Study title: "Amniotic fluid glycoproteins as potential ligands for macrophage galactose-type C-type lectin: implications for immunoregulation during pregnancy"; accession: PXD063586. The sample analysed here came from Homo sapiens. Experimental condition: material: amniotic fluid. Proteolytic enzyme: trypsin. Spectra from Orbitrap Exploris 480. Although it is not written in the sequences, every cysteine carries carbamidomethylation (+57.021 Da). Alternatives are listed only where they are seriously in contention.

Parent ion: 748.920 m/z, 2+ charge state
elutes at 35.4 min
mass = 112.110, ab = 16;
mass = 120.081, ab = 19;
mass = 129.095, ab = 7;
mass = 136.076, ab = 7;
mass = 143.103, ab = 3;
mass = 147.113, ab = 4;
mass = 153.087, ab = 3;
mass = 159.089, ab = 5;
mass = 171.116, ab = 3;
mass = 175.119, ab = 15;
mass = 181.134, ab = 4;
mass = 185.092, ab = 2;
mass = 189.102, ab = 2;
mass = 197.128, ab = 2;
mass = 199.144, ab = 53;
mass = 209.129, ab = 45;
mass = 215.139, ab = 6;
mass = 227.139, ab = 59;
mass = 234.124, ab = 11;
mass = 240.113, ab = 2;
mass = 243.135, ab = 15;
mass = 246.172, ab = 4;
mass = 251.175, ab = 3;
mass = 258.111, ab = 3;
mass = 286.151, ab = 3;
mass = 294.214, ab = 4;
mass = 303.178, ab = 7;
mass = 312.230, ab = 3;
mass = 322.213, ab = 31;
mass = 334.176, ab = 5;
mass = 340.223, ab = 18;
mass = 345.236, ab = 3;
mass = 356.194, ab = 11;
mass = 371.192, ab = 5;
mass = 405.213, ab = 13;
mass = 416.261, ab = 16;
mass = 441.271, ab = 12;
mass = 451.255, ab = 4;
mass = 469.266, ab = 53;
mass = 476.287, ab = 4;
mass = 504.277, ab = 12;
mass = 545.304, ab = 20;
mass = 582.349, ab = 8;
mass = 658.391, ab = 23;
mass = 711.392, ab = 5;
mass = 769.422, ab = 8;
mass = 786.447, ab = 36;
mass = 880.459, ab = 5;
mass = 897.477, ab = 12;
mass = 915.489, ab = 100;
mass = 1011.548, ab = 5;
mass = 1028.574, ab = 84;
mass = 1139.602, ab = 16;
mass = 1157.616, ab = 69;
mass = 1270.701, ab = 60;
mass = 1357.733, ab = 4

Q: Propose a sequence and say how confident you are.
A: [+26.0157]-LSLEIEQLELQR (high)

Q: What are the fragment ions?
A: 175.119 -> y(1) | 303.178 -> y(2) | 416.261 -> y(3) | 545.304 -> y(4) | 658.391 -> y(5) | 786.447 -> y(6) | 915.489 -> y(7) | 1028.574 -> y(8) | 1157.616 -> y(9) | 1270.701 -> y(10) | 1357.733 -> y(11) | 227.139 -> b(2) | 340.223 -> b(3) | 469.266 -> b(4) | 582.349 -> b(5) | 711.392 -> b(6) | 286.151 -> y(2)-NH3 | 769.422 -> y(6)-NH3 | 897.477 -> y(7)-H2O | 1011.548 -> y(8)-NH3 | 1139.602 -> y(9)-H2O | 209.129 -> b(2)-H2O | 322.213 -> b(3)-H2O | 451.255 -> b(4)-H2O | 112.110 -> a(1) | 199.144 -> a(2) | 312.230 -> a(3) | 441.271 -> a(4) | 215.139 -> internal LE-CO | 243.135 -> internal LE | 258.111 -> internal EQ | 371.192 -> internal IEQ

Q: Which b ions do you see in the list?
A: b2, b3, b4, b5 and b6.

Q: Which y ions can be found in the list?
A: y1, y2, y3, y4, y5, y6, y7, y8, y9, y10 and y11.

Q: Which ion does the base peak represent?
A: The peak at m/z 915.489 belongs to y(7), i.e. the last 7 residues (EQLELQR), charge 1+.